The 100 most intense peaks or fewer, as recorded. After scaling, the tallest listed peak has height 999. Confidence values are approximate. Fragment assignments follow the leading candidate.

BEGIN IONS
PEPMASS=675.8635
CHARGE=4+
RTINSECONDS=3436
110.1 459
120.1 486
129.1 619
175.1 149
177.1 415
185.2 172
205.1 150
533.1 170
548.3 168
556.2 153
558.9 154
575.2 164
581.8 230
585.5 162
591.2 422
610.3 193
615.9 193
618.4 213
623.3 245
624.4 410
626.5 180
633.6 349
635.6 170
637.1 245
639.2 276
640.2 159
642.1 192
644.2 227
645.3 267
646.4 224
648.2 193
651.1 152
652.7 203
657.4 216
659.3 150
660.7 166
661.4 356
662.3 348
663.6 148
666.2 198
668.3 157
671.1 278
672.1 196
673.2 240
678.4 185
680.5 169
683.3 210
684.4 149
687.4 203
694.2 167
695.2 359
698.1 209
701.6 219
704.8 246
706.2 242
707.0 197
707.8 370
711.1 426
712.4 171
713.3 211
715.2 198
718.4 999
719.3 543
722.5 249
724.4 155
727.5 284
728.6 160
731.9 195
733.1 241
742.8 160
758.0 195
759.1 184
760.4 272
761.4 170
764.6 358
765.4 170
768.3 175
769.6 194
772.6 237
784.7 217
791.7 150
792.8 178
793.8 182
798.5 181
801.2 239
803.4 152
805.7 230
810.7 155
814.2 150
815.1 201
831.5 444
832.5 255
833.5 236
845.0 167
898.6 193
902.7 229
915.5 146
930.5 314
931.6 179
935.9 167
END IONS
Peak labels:
- immonium H, 110.1
- immonium F, 120.1
- y1, 175.1
- b9(2+), 558.9
- b15(3+), 591.2
- b16(3+), 624.4
- y6, 661.4
- y7, 718.4
- y7+i, 719.3
- b12(2+), 722.5
- b6, 760.4
- b6+i, 761.4
- y8, 831.5
- y8+i, 832.5
- y9, 930.5
- y9+i, 931.6
Peptide matches:
  HSFC[+57.0215]EVLKDAKKPMVVLGSSALQR (prob. 0.90)
Modifications: carbamidomethylation on C4
Share of listed intensity explained: 25%
From protein: NADH-ubiquinone oxidoreductase 75 kDa subunit, mitochondrial (Ndufs1, Q91VD9)
Taxon: Mus musculus
Measured neutral mass: 2699.425 Da

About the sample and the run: Sample from Mus musculus. Proteolytic enzyme: trypsin. Low-resolution MS/MS; allow 0.5 m/z on fragment masses.